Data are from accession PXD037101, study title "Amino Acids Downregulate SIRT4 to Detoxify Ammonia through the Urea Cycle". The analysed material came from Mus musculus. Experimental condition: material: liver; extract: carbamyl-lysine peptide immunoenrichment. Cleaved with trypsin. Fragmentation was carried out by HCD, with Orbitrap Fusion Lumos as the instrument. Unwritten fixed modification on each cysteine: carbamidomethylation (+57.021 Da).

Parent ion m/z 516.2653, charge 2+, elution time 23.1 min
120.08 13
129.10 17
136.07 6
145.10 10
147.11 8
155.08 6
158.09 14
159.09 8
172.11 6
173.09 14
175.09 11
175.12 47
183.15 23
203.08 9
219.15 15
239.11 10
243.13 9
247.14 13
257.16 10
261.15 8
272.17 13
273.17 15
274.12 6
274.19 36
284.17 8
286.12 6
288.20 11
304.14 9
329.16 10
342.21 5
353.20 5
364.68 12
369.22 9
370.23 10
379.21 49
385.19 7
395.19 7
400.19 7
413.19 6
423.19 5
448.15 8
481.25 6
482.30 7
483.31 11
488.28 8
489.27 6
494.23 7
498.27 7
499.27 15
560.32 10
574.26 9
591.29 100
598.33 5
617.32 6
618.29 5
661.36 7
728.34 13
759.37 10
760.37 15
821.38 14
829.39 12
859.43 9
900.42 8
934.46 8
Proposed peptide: PLCTADLNK (prob. 85%)
Mods: only the fixed ones; Molecular formula: C43H74N12O15S; Intensity explained: 10%; Protein: Glucosamine 6-phosphate N-acetyltransferase (Gnpnat1, Q9JK38); Position in protein: 43-51; Species: Mus musculus
Annotated peaks:
120.08 13 ?
129.10 17 y1-H2O+
136.07 6 ?
145.10 10 ?
147.11 8 y1+
155.08 6 ?
158.09 14 ?
159.09 8 ?
172.11 6 ?
173.09 14 ?
175.09 11 ?
175.12 47 ?
183.15 23 a2+
203.08 9 ?
219.15 15 ?
239.11 10 ?
243.13 9 ?
247.14 13 ?
257.16 10 ?
261.15 8 y2+
272.17 13 ?
273.17 15 ?
274.12 6 ?
274.19 36 ?
284.17 8 ?
286.12 6 ?
288.20 11 ?
304.14 9 ?
329.16 10 ?
342.21 5 ?
353.20 5 ?
364.68 12 ?
369.22 9 ?
370.23 10 ?
379.21 49 ?
385.19 7 ?
395.19 7 ?
400.19 7 ?
413.19 6 ?
423.19 5 ?
448.15 8 ?
481.25 6 ?
482.30 7 ?
483.31 11 ?
488.28 8 ?
489.27 6 y4+
494.23 7 ?
498.27 7 ?
499.27 15 ?
560.32 10 ?
574.26 9 ?
591.29 100 ?
598.33 5 ?
617.32 6 ?
618.29 5 ?
661.36 7 ?
728.34 13 ?
759.37 10 ?
760.37 15 ?
821.38 14 y7+
829.39 12 ?
859.43 9 ?
900.42 8 ?
934.46 8 y8+